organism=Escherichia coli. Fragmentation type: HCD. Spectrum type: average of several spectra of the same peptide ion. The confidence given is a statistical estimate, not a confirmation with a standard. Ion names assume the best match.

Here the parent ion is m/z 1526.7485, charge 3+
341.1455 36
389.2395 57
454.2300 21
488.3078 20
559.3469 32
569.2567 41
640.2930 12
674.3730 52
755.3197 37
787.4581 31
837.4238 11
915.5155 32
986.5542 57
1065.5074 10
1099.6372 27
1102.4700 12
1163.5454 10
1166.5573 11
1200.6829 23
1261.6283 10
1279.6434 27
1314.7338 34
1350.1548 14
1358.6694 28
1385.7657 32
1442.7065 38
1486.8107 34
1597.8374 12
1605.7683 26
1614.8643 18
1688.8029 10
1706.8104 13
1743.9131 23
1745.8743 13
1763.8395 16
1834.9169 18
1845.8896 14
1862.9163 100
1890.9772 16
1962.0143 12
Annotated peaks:
- internal PEN, 341.1455
- y3, 389.2395
- internal PENL, 454.2300
- y4, 488.3078
- y5, 559.3469
- internal PENLD, 569.2567
- internal PENLDA, 640.2930
- y6, 674.3730
- y7, 787.4581
- b7, 837.4238
- y8, 915.5155
- y9, 986.5542
- b9, 1065.5074
- y10, 1099.6372
- b10, 1166.5573
- y11, 1200.6829
- b11-H2O, 1261.6283
- b11, 1279.6434
- y12, 1314.7338
- y25-NH3++, 1350.1548
- y25++, 1358.6694
- y13, 1385.7657
- b12, 1442.7065
- y14, 1486.8107
- y15-NH3, 1597.8374
- b13, 1605.7683
- y15, 1614.8643
- b14-H2O, 1688.8029
- b14, 1706.8104
- y16, 1743.9131
- b15, 1763.8395
- a16, 1834.9169
- b16-NH3, 1845.8896
- b16, 1862.9163
- y17, 1890.9772
- y18, 1962.0143
Likeliest peptide: WSDVVIHNNTLYYTGVPENLDADAFEQTANTLAQIDAVLEK - 0.99
PTMs: none | Elemental formula: C204H309N51O69 | Theoretical neutral mass: 4577.2238 Da | Share of listed intensity explained: 93% | Bonds covered: 25 of 40 | Taxon: Escherichia coli | Order not fixed by the main ion series: W1-H7, P17-D23, L39-K41